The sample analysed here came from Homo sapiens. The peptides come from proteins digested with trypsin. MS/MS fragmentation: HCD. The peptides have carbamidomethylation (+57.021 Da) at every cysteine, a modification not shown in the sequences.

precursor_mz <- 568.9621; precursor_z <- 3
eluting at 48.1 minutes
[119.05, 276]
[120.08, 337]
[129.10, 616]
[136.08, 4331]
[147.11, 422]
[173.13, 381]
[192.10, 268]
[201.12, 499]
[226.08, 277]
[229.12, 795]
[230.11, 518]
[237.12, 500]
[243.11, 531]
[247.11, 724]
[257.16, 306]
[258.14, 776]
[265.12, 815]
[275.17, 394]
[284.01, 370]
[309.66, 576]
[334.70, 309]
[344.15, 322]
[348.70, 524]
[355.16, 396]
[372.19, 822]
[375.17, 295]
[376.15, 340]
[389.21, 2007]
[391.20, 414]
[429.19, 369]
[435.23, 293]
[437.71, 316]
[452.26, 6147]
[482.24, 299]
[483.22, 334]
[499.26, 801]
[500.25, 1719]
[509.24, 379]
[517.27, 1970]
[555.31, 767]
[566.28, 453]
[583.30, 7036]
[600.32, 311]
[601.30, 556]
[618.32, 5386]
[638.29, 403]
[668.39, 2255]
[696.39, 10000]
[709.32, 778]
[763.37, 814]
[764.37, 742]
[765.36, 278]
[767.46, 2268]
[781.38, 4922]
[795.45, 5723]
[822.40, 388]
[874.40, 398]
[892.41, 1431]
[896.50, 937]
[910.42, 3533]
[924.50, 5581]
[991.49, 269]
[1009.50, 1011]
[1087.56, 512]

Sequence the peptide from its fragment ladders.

For precursor m/z 568.9621 and charge 3+: neutral mass 1703.864 Da.

The y series goes from the C-terminus, and its starting value is water plus a proton (19.018):
y1 147.11: +128.09 = K
y2 275.17: +128.06 = Q
y3 389.21: +114.04 = N
y4 517.27: +128.06 = Q
y5 618.32: +101.05 = T
y6 781.38: +163.06 = Y
y7 910.42: +129.04 = E
y8 1009.50: +99.08 = V
From the final y ion to the whole peptide (MH+): 695.37 = a gap, left open

For the b series, read from the N-terminus and start from a proton (1.007):
b ion 452.26: +451.25 = a gap, left open
b ion 583.30: +131.04 = M
b ion 696.39: +113.09 = L/I
b ion 795.45: +99.06 = V
b ion 924.50: +129.05 = E
b ion 1087.56: +163.06 = Y

Reading, N- to C-terminus: [451.25 Da]MLVEYTQNQK (unresolved stretches are given as masses). Any L could be I.

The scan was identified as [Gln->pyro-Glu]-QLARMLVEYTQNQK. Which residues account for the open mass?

[Gln->pyro-Glu]-QLAR weighs 451.254, for the gap of 451.25.
Whole peptide: calculated 1703.866 Da, measured 1703.864.

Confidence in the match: near certain, 99%
Marked peaks:
y1 147.11
y2 275.17
y3 389.21
y4 517.27
y5 618.32
y5(2+) 309.66
y6 781.38
y6(2+) 391.20
y7 910.42
y8 1009.50
b4 452.26
b5 583.30
b6 696.39
b6(2+) 348.70
b7 795.45
b8 924.50
b9 1087.56
y1-H2O 129.10
y2-H2O 257.16
y2-NH3 258.14
y3-NH3 372.19
y4-H2O 499.26
y4-NH3 500.25
y5-H2O 600.32
y6-H2O 763.37
y7-H2O 892.41
y8-H2O 991.49
b4-NH3 435.23
b5-NH3 566.28
a5 555.31
a6 668.39
a7 767.46
a8 896.50
internal VE-CO 201.12
internal VE 229.12
internal TQ 230.11
internal YT-CO 237.12
internal QN 243.11
internal YT-H2O 247.11
internal YT 265.12
internal TQN 344.15
imm Y 136.08